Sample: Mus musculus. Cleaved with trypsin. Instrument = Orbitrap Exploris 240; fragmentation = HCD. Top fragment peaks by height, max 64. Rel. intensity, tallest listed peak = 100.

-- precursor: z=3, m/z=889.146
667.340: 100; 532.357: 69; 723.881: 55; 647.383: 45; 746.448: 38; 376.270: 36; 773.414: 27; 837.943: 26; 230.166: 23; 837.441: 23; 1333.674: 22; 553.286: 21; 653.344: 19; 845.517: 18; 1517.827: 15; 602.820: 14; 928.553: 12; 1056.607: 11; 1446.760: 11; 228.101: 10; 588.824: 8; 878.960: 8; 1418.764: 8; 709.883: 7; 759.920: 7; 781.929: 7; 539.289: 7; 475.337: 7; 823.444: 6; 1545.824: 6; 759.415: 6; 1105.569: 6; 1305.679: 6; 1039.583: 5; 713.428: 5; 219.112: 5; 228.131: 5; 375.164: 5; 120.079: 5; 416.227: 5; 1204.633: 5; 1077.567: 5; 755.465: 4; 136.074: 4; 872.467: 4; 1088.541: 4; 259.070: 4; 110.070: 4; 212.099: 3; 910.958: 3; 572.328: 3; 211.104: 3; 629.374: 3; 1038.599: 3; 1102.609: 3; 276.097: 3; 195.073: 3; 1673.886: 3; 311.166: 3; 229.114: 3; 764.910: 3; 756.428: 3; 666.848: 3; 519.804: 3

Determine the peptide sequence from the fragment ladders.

Precursor m/z 889.146, charge 3+, neutral mass 2664.416 Da.

y ions: C-terminus first, starting mass water plus a proton (19.018):
y1 376.270: +357.252 = K(+229.16)
y2 475.337: +99.067 = V
y3 532.357: +57.020 = G
y4 647.383: +115.026 = D
y5 746.448: +99.065 = V
y6 845.517: +99.069 = V
Remaining mass between the last y ion and MH+: 1819.91 = a gap, not read here

b series | from N-terminus | start H+ (1.007):
b2 416.227: +415.220 = a gap that may be A + D, or E + G, after taking off the terminal +229.16 (this step gives no order)
b3 572.328: +156.101 = R
b ion 1105.569: +533.241 = a gap, not read here
b ion 1204.633: +99.064 = V
b ion 1333.674: +129.041 = E
b ion 1446.760: +113.086 = L/I
b ion 1545.824: +99.064 = V
b ion 1673.886: +128.062 = Q

From b 1673.886, y 845.517 and the neutral mass: 147.03 = M(+15.99)

Result: <gap 415.220>R<gap 533.241>VELVQM[+15.9949]VVDGVK[+229.1629], incomplete where a mass is shown. Mass does not tell L from I, so L stands for either.

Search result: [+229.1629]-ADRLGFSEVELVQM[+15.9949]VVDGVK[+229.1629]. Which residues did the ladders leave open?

415.220 = [+229.1629]-AD (calculated 415.227)
533.241 = LGFSE (calculated 533.249)
Peptide mass: 2664.456 Da (calculated).

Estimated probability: 0.99
Peak annotations:
| m/z | ion |
|---|---|
| 376.270 | y1 |
| 475.337 | y2 |
| 532.357 | y3 |
| 647.383 | y4 |
| 746.448 | y5 |
| 845.517 | y6 |
| 416.227 | b2 |
| 572.328 | b3 |
| 1105.569 | b8 |
| 553.286 | b8(2+) |
| 1204.633 | b9 |
| 602.820 | b9(2+) |
| 1333.674 | b10 |
| 667.340 | b10(2+) |
| 1446.760 | b11 |
| 723.881 | b11(2+) |
| 1545.824 | b12 |
| 773.414 | b12(2+) |
| 1673.886 | b13 |
| 837.441 | b13(2+) |
| 910.958 | b14(2+) |
| 629.374 | y4-H2O |
| 928.553 | y7-CH4SO |
| 1056.607 | y8-CH4SO |
| 872.467 | b6-NH3 |
| 1088.541 | b8-NH3 |
| 1077.567 | a8 |
| 1305.679 | a10 |
| 1418.764 | a11 |
| 1517.827 | a12 |
| 211.104 | internal EV-H2O |
| 228.131 | internal VQ |
| 229.114 | internal EV |
| 276.097 | internal QM[+15.9949] |
| 375.164 | internal VQM[+15.9949] |
| 120.079 | Imm-F |
| 230.166 | intact tag |
| 837.943 | b13(2+) isotope |